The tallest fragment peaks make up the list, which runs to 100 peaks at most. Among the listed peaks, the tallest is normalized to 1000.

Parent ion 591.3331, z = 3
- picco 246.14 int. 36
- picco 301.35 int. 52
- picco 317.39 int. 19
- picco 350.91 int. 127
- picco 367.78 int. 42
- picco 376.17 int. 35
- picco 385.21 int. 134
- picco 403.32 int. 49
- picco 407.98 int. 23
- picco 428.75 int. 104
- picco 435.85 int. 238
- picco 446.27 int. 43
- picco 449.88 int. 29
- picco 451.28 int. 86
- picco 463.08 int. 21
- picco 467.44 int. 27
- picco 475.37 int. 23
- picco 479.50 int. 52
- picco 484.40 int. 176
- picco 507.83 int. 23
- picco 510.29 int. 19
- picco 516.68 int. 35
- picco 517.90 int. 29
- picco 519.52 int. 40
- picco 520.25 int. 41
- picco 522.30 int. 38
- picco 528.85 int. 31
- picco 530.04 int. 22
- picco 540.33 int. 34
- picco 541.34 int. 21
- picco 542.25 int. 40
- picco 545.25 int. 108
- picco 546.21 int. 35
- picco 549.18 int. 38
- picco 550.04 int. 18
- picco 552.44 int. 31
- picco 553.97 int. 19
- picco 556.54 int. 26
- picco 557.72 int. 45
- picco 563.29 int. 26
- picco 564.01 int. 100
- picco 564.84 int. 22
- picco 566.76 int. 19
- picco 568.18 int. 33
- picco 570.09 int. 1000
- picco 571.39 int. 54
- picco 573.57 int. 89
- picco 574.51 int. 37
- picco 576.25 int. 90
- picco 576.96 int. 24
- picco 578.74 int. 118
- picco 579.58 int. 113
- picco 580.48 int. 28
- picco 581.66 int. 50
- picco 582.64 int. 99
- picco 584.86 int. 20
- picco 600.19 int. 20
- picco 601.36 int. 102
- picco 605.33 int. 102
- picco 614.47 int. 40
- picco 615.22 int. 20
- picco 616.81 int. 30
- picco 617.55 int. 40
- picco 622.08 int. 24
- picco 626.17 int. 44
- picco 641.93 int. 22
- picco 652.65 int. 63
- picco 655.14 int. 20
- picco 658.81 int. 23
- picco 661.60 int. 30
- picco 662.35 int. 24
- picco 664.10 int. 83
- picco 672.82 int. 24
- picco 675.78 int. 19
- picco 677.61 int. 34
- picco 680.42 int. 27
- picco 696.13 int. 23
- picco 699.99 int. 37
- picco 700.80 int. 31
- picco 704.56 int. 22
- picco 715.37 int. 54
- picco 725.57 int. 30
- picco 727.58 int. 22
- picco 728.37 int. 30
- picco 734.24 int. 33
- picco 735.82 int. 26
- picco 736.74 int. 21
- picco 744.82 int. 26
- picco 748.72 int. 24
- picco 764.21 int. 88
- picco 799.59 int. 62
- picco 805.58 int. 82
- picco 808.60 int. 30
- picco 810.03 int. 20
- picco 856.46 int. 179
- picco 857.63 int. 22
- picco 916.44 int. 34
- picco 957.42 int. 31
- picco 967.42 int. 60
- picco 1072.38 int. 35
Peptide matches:
1. [TMTpro]-APQVS[Formyl]TPTLVEAAR | 35%
2. another sequence or form | 65%
Neutral mass: 1770.977 Da
Annotation: 246.14: y2; 350.91: b4 2+; 376.17: b1; 428.75: y8 2+; 446.27: y4; 545.25: y5; 546.21: y5 isotope; 601.36: b3; 605.33: b9-H2O 2+; 664.10: b10 2+; 764.21: b12 2+; 856.46: y8; 857.63: y8 isotope; 916.44: b6; 957.42: y9

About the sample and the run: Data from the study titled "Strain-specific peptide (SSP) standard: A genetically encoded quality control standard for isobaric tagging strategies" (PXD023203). The sample analysed here came from Mus musculus. Conditions of this sample: material: liver; mixed channels: liver from 8 mouse strains (129S1/SvImJ, A/J, C57BL/6J, CAST/EiJ, NOD/ShiLtJ, NZO/HlLtJ, PWK/PhJ, WSB/EiJ). Protein cleavage by trypsin. Instrument and fragmentation method: Orbitrap Eclipse, CID. Fragment tolerance: 0.5 m/z.